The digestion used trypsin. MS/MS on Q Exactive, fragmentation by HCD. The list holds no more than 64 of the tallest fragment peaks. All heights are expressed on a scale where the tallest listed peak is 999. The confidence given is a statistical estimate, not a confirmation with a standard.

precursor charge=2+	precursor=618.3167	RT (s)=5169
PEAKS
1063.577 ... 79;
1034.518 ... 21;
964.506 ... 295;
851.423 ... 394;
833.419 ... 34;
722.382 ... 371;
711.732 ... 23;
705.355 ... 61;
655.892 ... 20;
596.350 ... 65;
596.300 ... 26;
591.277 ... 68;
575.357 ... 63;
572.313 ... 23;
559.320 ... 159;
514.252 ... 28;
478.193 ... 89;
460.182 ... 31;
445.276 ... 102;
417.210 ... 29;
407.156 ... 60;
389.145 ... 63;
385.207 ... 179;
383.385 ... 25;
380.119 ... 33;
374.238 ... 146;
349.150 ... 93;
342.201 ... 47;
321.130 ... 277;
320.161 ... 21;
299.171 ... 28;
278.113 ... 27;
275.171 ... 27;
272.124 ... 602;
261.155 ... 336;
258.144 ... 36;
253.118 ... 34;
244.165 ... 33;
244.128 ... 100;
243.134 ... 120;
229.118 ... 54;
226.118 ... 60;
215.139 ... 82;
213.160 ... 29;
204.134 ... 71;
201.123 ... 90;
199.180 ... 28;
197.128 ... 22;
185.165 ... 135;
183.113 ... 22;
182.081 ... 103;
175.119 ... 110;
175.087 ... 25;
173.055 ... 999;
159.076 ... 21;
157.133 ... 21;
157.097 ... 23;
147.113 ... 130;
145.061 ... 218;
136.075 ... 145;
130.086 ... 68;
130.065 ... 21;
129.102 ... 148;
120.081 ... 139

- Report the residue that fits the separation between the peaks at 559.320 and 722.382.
  Taking the difference yields 163.062, in agreement with tyrosine (Y), residue mass 163.063.

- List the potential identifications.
  (carb)-EVLEYNAIGGK [fairly confident, 90%]

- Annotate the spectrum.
  147.113: y1; 204.134: y2; 261.155: y3; 374.238: y4; 445.276: y5; 559.320: y6; 722.382: y7; 851.423: y8; 964.506: y9; 1063.577: y10; 173.055: b1; 272.124: b2; 385.207: b3; 514.252: b4; 129.102: y1-H2O; 130.086: y1-NH3; 705.355: y7-NH3; 833.419: y8-H2O; 417.210: y8-H2O^2; 145.061: a1; 244.128: a2; 185.165: VL-CO internal; 213.160: VL internal; 215.139: LE-CO internal; 243.134: LE internal; 278.113: YN internal; 299.171: NAI internal; 342.201: VLE internal; 349.150: YNA internal; 389.145: EYN-H2O internal; 407.156: EYN internal; 478.193: EYNA internal; 136.075: immonium Y